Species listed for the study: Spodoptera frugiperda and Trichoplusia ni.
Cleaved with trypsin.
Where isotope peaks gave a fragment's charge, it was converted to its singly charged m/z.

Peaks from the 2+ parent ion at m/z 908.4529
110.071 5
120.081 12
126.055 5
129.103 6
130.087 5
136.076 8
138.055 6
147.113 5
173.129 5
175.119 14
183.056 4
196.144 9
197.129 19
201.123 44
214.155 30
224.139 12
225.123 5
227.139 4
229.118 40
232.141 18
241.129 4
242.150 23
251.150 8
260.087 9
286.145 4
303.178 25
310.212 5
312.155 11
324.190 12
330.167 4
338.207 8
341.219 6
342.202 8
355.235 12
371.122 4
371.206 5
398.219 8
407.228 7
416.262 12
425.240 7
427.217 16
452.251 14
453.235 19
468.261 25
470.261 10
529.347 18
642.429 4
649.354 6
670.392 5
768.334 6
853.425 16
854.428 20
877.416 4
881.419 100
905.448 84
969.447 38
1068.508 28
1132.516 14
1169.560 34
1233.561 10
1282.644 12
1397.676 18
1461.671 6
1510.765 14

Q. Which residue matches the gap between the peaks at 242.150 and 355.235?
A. A difference of 113.085 is observed; it matches leucine or isoleucine (L/I), residue mass 113.084.

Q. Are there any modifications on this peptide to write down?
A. Yes, the following: oxidation on M12.

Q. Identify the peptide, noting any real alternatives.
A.
* QLLDLTYPATSM(ox)FSGR (prob. 0.99)

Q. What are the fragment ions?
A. 905.448 is y_9-CH4SO | 969.447 is y_9 | 1169.560 is y_11-CH4SO | 214.155 is a_2 | 1068.508 is y_10-CH4SO | 242.150 is b_2 | 453.235 is b_4-NH3 | 232.141 is y_2 | 1397.676 is y_13-CH4SO | 175.119 is y_1 | 1510.765 is y_14-CH4SO | 452.251 is b_4-H2O | 1132.516 is y_10 | 1282.644 is y_12-CH4SO | 224.139 is b_2-H2O | 355.235 is b_3 | 120.081 is immonium F | 312.155 is internal-DLT-H2O | 470.261 is b_4 | 1233.561 is y_11 | 338.207 is b_3-NH3 | 342.202 is internal-LLD | 136.076 is immonium Y | 1461.671 is y_13 | 225.123 is b_2-NH3 | 330.167 is internal-DLT

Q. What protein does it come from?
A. Neuropathy target esterase sws (LOC118262272, A0A9R0DV44, Spodoptera frugiperda), residues 961 to 976 (other genes whose proteins hold it: 2).